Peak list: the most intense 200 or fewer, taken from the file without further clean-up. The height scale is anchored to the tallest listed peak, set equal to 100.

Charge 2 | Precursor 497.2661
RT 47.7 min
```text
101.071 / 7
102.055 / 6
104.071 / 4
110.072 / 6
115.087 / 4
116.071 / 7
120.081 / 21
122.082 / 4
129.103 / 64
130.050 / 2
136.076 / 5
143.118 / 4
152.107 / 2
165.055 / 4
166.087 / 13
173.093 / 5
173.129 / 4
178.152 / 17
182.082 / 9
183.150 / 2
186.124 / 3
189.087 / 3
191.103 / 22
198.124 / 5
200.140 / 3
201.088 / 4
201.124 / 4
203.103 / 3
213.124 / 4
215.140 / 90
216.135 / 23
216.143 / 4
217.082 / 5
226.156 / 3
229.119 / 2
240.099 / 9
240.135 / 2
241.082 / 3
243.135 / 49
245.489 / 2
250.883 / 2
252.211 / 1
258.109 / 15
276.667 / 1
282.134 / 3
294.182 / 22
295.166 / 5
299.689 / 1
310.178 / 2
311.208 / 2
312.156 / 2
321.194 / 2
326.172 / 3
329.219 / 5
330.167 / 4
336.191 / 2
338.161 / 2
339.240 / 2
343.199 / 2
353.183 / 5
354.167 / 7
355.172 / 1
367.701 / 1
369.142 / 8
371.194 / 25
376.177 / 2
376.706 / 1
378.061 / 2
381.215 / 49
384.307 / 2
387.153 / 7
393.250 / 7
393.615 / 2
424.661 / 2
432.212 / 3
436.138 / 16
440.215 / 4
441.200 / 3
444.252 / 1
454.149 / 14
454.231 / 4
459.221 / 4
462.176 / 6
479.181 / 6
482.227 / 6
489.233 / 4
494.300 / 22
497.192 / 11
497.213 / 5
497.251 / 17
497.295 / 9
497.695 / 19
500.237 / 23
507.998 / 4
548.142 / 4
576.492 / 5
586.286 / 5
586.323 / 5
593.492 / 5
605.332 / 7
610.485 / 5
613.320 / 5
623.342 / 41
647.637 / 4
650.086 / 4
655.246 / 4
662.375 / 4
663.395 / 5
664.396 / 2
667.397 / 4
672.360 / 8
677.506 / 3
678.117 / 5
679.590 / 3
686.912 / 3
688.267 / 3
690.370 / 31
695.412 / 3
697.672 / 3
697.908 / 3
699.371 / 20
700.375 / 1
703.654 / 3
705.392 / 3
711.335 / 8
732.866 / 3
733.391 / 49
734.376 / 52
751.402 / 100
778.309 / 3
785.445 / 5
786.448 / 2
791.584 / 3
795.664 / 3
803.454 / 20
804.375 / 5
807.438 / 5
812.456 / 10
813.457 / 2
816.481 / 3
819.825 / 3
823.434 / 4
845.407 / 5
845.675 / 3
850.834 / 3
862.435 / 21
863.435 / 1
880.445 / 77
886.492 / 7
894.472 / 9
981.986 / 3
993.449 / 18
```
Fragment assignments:
mz,ion
101.071,immonium Q
102.055,immonium E
120.081,immonium F
166.087,y1
173.129,int. IS-CO
198.124,int. SK-H2O
201.124,int. IS
215.140,a2
216.135,int. SK
216.143,a2 13C
240.099,int. EQ-H2O
243.135,b2
258.109,int. EQ
294.182,y2
311.208,int. ISK-H2O
312.156,int. EIS-H2O
329.219,int. ISK
330.167,int. EIS
343.199,a3
353.183,b3-H2O
354.167,b3-NH3
355.172,b3-NH3 13C
369.142,int. EQE-H2O
371.194,b3
381.215,y3
387.153,int. EQE
432.212,y7-NH3++
482.227,b4-H2O
494.300,y4
500.237,b4
605.332,y5-H2O
613.320,b5
623.342,y5
733.391,y6-H2O
734.376,y6-NH3
751.402,y6
862.435,y7-H2O
863.435,y7-H2O 13C
880.445,y7
Best hit: LEQEISKF 99%
PTMs: none | Molecular formula: C45H72N10O15 | Precursor mass error: -0.2 ppm | Bond coverage: 7 of 7 | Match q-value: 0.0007 | Source protein: Biogenesis of lysosome-related organelles complex 1 subunit 6 (BLOC1S6, Q9UL45) | Species: Homo sapiens | Observed mass: 992.518 Da | Order taken from the database: none

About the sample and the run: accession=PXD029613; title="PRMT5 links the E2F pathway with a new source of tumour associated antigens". The sample was sourced from Homo sapiens. Sample conditions: strain: HCT116; material: colon cancer cells. Take into account that no protease digestion was applied to these peptides. Data were collected on Orbitrap Fusion Lumos.